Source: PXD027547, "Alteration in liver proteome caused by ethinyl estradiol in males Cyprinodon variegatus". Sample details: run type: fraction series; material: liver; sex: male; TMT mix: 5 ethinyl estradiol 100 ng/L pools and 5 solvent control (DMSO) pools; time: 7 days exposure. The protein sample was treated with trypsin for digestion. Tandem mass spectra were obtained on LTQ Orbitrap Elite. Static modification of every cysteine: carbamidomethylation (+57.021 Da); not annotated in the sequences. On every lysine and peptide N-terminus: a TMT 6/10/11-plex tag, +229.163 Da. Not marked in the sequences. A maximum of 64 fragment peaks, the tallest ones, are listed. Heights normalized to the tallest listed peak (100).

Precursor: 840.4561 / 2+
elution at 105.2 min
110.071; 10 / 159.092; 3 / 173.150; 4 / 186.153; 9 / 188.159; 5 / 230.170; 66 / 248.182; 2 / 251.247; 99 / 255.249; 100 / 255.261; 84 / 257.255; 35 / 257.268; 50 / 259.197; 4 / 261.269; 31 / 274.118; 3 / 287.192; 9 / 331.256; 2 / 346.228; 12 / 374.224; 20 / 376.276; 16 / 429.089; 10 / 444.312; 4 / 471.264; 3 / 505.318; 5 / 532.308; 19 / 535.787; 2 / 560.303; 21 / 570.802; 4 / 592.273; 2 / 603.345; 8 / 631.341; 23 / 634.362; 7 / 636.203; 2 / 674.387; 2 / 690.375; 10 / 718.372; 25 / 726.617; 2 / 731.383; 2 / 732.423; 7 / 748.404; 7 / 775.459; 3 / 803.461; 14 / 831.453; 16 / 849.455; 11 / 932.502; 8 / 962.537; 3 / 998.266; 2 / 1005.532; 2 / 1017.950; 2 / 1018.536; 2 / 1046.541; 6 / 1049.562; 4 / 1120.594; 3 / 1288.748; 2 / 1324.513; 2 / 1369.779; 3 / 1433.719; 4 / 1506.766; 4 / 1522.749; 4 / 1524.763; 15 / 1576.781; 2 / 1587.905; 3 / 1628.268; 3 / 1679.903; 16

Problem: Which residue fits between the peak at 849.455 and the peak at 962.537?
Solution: Subtraction gives 113.082, which matches the residue mass of leucine or isoleucine (L/I) (113.084).

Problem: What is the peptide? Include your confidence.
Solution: {"GSWASLTNEEK": "99%"}

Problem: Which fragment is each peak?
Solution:
m/z 230.170: tag ion
m/z 718.372: b5
m/z 631.341: b4
m/z 560.303: b3
m/z 374.224: b2
m/z 532.308: a3
m/z 376.276: y1
m/z 1679.903: parent
m/z 831.453: b6
m/z 803.461: a6
m/z 346.228: a2
m/z 849.455: y5
m/z 690.375: a5
m/z 287.192: b1
m/z 932.502: b7
m/z 603.345: a4
m/z 634.362: y3
m/z 748.404: y4
m/z 1046.541: b8
m/z 505.318: y2
m/z 259.197: a1
m/z 1049.562: y7
m/z 159.092: immonium W
m/z 962.537: y6
m/z 731.383: y4-NH3

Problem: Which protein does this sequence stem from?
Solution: Cytochrome c oxidase subunit 4 (A0A3Q2EFQ3), residues 68 to 78.

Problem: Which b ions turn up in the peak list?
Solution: b1, b2, b3, b4, b5, b6, b7 and b8.

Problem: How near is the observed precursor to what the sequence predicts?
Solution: Theoretical m/z 840.4539; mass error +2.6 ppm.

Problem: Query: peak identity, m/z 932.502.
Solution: m/z 932.502 is assigned as b7, that is, the first 7 residues (GSWASLT), charge 1+.